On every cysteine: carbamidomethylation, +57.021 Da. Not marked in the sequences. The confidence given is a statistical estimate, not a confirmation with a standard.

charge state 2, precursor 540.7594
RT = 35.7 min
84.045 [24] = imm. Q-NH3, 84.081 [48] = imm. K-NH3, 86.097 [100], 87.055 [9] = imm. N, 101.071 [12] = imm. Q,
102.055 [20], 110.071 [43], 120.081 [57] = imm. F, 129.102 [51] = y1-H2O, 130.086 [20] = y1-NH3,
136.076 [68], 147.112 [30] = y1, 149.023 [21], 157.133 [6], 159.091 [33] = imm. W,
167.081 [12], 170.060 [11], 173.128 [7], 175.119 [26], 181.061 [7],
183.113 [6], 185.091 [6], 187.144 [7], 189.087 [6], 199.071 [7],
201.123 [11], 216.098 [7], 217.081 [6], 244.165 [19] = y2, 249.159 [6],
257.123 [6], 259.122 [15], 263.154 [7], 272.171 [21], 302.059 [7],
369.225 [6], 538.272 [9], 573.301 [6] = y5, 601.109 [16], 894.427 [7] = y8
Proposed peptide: WSSFSQNPK
Confidence: 0.99
Chemical formula: C49H69N13O15
Matched intensity: 40%
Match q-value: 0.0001
From protein: RNA helicase (A0A3Q0KCI5)
Position in protein: 18-26
Observed mass: 1079.504 Da
Order taken from the database: S2-F4, S5-N7

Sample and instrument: The sample under study is from Schistosoma mansoni. Experimental condition: material: male head; time: adult, 45 days after mouse infection; sex: male. The digest was prepared with trypsin.